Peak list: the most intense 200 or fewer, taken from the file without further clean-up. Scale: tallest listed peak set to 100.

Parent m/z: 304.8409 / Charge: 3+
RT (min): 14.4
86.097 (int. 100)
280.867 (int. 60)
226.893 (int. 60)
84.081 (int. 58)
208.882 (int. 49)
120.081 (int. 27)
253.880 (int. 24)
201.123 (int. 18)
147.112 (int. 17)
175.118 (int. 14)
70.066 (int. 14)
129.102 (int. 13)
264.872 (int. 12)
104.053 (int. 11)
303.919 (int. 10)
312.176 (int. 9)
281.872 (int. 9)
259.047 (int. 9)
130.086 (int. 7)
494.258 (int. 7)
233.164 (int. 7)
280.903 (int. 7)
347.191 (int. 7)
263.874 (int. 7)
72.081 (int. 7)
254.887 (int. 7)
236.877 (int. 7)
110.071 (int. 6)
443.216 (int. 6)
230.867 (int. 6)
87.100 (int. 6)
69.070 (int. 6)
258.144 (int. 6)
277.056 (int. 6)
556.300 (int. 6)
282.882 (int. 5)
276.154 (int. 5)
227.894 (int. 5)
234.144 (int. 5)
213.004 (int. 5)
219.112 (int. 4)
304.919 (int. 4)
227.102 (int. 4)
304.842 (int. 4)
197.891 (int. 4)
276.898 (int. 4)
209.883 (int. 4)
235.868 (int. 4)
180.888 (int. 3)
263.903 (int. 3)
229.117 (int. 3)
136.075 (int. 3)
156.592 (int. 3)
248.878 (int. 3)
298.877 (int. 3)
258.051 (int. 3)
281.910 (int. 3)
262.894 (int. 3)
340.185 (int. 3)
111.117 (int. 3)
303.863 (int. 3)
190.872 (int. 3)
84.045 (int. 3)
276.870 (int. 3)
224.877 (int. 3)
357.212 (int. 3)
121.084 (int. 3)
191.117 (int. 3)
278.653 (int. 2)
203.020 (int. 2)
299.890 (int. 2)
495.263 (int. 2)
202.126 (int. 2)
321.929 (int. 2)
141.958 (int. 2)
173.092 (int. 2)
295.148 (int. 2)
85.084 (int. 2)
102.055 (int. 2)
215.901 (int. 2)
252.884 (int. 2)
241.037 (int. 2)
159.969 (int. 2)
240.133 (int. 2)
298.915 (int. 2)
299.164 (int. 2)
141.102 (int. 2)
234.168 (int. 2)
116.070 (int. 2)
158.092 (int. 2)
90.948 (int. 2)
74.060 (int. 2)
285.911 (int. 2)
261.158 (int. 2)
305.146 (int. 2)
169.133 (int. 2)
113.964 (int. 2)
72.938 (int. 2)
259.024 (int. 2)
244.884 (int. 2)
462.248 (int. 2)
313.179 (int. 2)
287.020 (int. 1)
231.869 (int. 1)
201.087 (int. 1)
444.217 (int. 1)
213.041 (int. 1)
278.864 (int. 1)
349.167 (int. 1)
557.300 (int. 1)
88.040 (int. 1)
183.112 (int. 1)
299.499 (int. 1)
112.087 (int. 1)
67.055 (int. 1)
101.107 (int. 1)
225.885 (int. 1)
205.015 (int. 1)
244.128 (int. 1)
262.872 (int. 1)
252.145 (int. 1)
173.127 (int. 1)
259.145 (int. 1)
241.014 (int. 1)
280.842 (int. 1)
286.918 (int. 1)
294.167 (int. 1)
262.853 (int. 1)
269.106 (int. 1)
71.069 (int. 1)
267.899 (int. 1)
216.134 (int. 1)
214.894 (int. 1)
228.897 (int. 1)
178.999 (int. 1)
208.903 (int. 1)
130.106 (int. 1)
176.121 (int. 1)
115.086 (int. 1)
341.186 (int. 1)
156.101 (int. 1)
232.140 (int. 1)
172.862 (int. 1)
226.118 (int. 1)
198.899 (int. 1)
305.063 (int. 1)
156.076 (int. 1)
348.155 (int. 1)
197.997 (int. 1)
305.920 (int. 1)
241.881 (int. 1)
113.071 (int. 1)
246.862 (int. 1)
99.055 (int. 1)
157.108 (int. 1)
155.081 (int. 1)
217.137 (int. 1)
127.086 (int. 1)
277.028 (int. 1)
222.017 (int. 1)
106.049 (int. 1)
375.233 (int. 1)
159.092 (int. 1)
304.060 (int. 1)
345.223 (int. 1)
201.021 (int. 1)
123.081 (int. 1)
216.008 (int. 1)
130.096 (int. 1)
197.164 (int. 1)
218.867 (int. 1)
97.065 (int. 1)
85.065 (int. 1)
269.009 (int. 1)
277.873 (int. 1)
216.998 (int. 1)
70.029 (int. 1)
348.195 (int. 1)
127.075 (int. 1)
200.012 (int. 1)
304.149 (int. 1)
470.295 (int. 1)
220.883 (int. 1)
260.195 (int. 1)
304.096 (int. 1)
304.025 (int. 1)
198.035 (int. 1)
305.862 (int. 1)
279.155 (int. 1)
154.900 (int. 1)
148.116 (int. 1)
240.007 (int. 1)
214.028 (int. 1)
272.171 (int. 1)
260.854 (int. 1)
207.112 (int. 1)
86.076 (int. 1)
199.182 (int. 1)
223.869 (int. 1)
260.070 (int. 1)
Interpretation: KDILMHR
Confidence in the match: secure
Alternatives: -
Chemical formula: C39H69N13O10S
Calculated monoisotopic mass: 911.5011 Da
Intensity explained: 30%
Bond coverage: 5 of 6
Protein: Cytosolic non-specific dipeptidase (CNDP2, Q96KP4)
Protein's organism: Homo sapiens
Residues whose order the peaks leave open: K1-D2
Fragment annotation: 175.118 y1, 312.176 y2, 156.592 y2 2+, 443.216 y3, 556.300 y4, 278.653 y4 2+, 244.128 b2, 357.212 b3, 470.295 b4, 157.108 y1-H2O, 158.092 y1-NH3, 294.167 y2-H2O, 295.148 y2-NH3, 226.118 b2-H2O, 227.102 b2-NH3, 340.185 b3-NH3, 101.107 a1, 216.134 a2, 299.164 precursor-NH3 3+, 304.842 precursor 3+, 84.081 immonium K-NH3, 86.097 immonium L/I, 88.040 immonium D, 104.053 immonium M, 110.071 immonium H, 112.087 immonium R-NH3, 85.084 immonium K-NH3 isotope, 87.100 immonium L/I isotope, 176.121 y1 isotope, 279.155 y4 2+ isotope, 299.499 precursor-NH3 3+ isotope, 313.179 y2 isotope, 341.186 b3-NH3 isotope, 444.217 y3 isotope, 557.300 y4 isotope

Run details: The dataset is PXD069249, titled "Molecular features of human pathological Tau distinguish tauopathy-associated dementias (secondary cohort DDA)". The sample under study is from Homo sapiens. Brain homogenised, sarkosyl-insoluble fraction isolated, FASP digestion with trypsin, C18 desalting; nanoLC (120 min gradient, C18) on Q Exactive, label-free DDA with HCD. The sample: material: brain tissue, Brodmann area 39; extract: sarkosyl-insoluble fraction; clinical group: progressive supranuclear palsy. Cleaved with trypsin. Instrument: Q Exactive HF; fragmentation: HCD.